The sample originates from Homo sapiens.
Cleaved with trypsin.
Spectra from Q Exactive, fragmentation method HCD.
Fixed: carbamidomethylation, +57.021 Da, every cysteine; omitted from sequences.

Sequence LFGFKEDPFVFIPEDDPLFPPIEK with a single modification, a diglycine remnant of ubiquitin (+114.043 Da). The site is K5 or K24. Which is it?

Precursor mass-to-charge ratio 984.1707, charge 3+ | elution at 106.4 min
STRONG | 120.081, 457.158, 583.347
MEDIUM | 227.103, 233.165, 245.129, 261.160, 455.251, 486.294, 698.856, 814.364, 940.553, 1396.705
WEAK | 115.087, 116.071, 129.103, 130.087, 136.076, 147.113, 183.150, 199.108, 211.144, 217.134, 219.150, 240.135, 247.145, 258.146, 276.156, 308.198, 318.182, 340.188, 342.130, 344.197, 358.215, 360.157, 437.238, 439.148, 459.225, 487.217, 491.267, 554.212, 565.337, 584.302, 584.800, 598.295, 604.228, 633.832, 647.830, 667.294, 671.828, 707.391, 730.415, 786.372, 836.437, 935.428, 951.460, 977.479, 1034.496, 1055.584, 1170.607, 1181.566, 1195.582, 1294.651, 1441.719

The observation of y5 at 583.347, y8 at 940.553 and y12 at 1396.705 is consistent with K5 and inconsistent with K24. Result: site K5, LFGFK[+114.0429]EDPFVFIPEDDPLFPPIEK.

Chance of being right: 99%
Peak labels:
147.113 y1
276.156 y2
486.294 y4
583.347 y5
730.415 y6
940.553 y8
1055.584 y9
1170.607 y10
1396.705 y12
698.856 y12++
261.160 b2
318.182 b3
707.391 b5
836.437 b6
951.460 b7
1195.582 b9
598.295 b9++
1294.651 b10
647.830 b10++
1441.719 b11
129.103 y1-H2O
130.087 y1-NH3
258.146 y2-H2O
565.337 y5-H2O
233.165 a2
183.150 internal IP-CO
199.108 internal PE-CO
211.144 internal IP
217.134 internal PF-CO
219.150 internal FV-CO
227.103 internal PE
245.129 internal PF
247.145 internal FV
308.198 internal PPI
340.188 internal IPE
342.130 internal EDP
344.197 internal PFV
358.215 internal FIP
360.157 internal DPF
437.238 internal PPIE
457.158 internal PEDD
459.225 internal DPFV
487.217 internal K[+114.0429]ED
491.267 internal PFVF
554.212 internal PEDDP
667.294 internal PEDDPL
120.081 imm. F